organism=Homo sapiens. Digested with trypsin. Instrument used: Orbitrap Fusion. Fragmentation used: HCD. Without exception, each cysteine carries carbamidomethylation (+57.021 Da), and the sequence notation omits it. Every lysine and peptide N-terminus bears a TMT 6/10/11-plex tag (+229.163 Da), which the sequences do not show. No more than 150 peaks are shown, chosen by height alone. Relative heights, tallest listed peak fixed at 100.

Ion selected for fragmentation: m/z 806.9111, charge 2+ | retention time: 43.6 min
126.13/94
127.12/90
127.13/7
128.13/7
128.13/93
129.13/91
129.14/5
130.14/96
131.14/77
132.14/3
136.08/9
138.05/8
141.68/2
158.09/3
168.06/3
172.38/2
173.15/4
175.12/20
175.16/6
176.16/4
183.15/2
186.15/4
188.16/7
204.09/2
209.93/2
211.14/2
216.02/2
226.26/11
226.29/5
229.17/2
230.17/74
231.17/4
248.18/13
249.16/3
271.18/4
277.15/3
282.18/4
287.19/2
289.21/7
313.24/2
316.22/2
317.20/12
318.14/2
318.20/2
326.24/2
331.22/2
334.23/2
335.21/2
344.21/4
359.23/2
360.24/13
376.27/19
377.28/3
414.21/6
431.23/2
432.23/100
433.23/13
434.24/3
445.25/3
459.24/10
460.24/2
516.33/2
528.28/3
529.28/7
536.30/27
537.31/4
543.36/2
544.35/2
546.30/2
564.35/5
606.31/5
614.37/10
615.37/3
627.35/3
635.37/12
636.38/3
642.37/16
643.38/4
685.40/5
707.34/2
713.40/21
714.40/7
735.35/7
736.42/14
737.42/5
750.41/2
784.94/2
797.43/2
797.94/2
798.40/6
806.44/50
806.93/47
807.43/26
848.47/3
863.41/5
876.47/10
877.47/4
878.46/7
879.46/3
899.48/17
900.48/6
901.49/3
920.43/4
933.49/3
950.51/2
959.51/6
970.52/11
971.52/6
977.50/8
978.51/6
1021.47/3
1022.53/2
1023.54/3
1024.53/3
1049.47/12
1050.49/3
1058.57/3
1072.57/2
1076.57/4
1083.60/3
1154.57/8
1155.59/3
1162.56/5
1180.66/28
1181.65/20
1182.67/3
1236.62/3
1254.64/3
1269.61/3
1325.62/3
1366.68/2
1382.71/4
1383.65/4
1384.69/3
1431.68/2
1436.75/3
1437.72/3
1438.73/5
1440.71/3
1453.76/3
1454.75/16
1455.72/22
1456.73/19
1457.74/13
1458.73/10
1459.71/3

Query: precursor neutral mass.
Neutral mass: 1611.808 Da; formula: (m/z − 1.00728) × 2.

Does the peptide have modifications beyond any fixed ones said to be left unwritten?
No modifications to list.

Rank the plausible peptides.
1. NDFEQGELYLR - 99%

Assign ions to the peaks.
ion	m/z
y1	175.12
y4	564.35
y6	750.41
y7	878.46
y9	1154.57
y10	1269.61
b1	344.21
b2	459.24
b3	606.31
b4	735.35
b5	863.41
b6	920.43
b7	1049.47
b8	1162.56
b9	1325.62
b10	1438.73
y1-NH3	158.09
y2-NH3	271.18
y7-NH3 2+	431.23
a1	316.22
a7	1021.47
parent-NH3 2+	798.40
Y immonium	136.08
cleaved tag	230.17
reporter ion	126.13
reporter ion	127.12
reporter ion	127.13
reporter ion	128.13
reporter ion	128.13
reporter ion	129.13
reporter ion	129.14
reporter ion	130.14
reporter ion	131.14
reporter ion isotope	132.14
cleaved tag isotope	231.17
b2 isotope	460.24
y7 isotope	879.46

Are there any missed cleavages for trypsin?
No.

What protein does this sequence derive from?
Serine beta-lactamase-like protein LACTB, mitochondrial (LACTB, P83111), residues 285 to 295.

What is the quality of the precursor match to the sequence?
We calculate m/z 806.9121, so the error is -1.2 ppm.